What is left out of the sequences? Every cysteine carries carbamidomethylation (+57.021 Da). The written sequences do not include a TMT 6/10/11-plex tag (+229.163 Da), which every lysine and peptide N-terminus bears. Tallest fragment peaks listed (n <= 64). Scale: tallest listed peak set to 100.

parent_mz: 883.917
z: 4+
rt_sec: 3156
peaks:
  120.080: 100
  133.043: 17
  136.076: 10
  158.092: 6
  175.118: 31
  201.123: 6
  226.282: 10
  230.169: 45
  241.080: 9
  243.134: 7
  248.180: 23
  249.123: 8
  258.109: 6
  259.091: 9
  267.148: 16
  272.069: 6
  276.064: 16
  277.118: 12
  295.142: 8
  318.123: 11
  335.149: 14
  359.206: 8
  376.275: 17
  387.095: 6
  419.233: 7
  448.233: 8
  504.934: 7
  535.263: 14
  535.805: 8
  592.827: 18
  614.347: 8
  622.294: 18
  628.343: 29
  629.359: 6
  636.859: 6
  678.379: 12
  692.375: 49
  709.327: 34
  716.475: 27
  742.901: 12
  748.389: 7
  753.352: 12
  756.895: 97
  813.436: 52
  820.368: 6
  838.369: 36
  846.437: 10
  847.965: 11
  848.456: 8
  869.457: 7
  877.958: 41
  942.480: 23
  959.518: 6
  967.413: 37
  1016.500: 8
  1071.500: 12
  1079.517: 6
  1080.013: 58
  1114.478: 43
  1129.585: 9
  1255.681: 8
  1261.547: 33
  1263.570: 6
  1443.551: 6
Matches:
#1 EKPPCNAQELEECDIFFEESSSLCR (very strong)
Chemical formula: C144[13C]8H236N36[15N]2O52S3; Monoisotopic mass: 3531.6362 Da; Intensity explained: 80%; Bonds covered: 20 of 24; Protein: NudC domain-containing protein 1 (NUDCD1, Q96RS6); Species: Homo sapiens; Order not shown by the fragments: E1-K2, P3-C5, C13-D14
Labelled peaks: [(120.080, "immonium F"), (133.043, "immonium C(cam)"), (158.092, "y1-NH3"), (175.118, "y1"), (201.123, "internal-SL"), (230.169, "intact tag"), (241.080, "internal-EE-H2O"), (243.134, "internal-EL"), (249.123, "internal-FE-CO"), (258.109, "internal-QE"), (259.091, "internal-EE"), (267.148, "internal-FF-CO"), (276.064, "internal-CD"), (277.118, "internal-FE"), (295.142, "internal-FF"), (318.123, "y2-NH3"), (335.149, "y2"), (448.233, "y3"), (535.263, "y4"), (535.805, "b5²⁺"), (592.827, "b6²⁺"), (622.294, "y5"), (628.343, "b7²⁺"), (692.375, "b8²⁺"), (709.327, "y6"), (716.475, "b2"), (756.895, "b9²⁺"), (813.436, "b10²⁺"), (838.369, "y7"), (877.958, "b11²⁺"), (942.480, "b12²⁺"), (967.413, "y8"), (1071.500, "b14-NH3²⁺"), (1080.013, "b14²⁺"), (1114.478, "y9"), (1255.681, "b7"), (1261.547, "y10")]

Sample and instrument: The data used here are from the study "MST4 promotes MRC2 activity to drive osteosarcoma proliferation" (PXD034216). The sample material stems from Homo sapiens. Digestion was done with trypsin. Acquisition details: instrument Orbitrap Fusion, fragmentation HCD.